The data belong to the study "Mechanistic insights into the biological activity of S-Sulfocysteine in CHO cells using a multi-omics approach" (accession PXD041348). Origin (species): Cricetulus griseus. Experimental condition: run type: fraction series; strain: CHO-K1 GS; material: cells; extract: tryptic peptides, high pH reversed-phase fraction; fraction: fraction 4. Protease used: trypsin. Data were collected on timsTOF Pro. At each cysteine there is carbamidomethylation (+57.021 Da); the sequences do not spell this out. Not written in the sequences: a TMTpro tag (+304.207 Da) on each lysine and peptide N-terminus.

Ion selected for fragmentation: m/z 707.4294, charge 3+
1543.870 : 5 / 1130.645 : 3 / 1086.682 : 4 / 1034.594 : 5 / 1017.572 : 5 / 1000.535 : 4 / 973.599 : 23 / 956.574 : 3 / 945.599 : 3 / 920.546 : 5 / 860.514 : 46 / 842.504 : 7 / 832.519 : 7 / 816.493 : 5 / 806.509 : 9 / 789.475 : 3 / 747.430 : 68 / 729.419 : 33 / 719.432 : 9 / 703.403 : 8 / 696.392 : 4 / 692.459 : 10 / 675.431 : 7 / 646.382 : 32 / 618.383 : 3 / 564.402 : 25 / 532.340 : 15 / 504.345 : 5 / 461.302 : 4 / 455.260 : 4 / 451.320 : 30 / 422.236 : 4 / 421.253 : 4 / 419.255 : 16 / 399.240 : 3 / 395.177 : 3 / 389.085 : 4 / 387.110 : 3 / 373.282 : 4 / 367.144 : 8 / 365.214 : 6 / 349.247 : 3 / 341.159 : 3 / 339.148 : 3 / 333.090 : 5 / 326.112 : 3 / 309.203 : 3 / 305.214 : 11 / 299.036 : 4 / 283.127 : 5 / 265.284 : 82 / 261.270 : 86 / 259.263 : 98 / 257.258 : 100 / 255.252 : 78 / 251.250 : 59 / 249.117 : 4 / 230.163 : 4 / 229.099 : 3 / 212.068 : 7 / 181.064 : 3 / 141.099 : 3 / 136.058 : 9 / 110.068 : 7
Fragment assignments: y(1) at 451.320, y(2) at 564.402, y(3) at 692.459, y(4) at 806.509, y(5) at 920.546, y(6) at 1034.594, b(1) at 419.255, b(2) at 532.340, b(3) at 646.382, b(4) at 747.430, b(5) at 860.514, b(6) at 973.599, b(7) at 1086.682, y(3)-NH3 at 675.431, y(4)-NH3 at 789.475, y(7)-NH3 at 1130.645, b(4)-H2O at 729.419, b(5)-H2O at 842.504, b(6)-NH3 at 956.574, a(2) at 504.345, a(3) at 618.383, a(4) at 719.432, a(5) at 832.519, a(6) at 945.599, int LLNN at 455.260, intact tag at 305.214
Proposed sequence: NLNTLLLNNNQIK - very strong
Modifications: only the fixed ones | Formula: C81[13C]14H164N22[15N]4O27 | Calculated monoisotopic mass: 2119.2610 Da | Precursor error: +2.5 ppm | Explained intensity: 37% | Bond coverage: 12 of 12 | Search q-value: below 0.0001 | Measured neutral mass: 2119.266 Da | Order not shown by the fragments: none